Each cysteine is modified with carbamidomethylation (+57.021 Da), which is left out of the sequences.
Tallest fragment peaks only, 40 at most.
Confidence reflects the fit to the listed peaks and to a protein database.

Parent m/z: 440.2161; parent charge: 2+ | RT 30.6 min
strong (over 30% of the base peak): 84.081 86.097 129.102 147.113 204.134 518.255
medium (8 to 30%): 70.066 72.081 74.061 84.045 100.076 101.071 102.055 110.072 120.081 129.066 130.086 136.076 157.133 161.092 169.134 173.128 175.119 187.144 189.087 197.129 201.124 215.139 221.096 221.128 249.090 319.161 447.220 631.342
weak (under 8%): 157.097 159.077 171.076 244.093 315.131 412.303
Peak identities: imm T (74.061); imm K-NH3 (84.081); imm L/I (86.097); y1-H2O (129.102); y1-NH3 (130.086); y1 (147.113); y2 (204.134); a2 (221.096); int GAD (244.093); b2 (249.090); int AGAD (315.131); y3 (319.161); y5 (447.220); y6 (518.255); y7 (631.342)
Potential peptides:
- M(ox)TIAGADGK (prob. 99%)
Theoretical neutral mass: 878.4168 Da
Error: +1.0 ppm
Explained intensity: 54%
Taxon: Caenorhabditis elegans
Neutral mass: 878.418 Da
Order not fixed by the main ion series: M1-T2, G5-A6

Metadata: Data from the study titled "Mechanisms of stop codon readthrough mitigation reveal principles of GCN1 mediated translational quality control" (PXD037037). The study covers Caenorhabditis elegans and Homo sapiens. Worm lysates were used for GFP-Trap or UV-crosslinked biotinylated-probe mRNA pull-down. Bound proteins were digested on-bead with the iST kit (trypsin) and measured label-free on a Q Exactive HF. The peptides come from proteins digested with trypsin. The mass spectrometer used was Q Exactive HF, with HCD as the fragmentation method.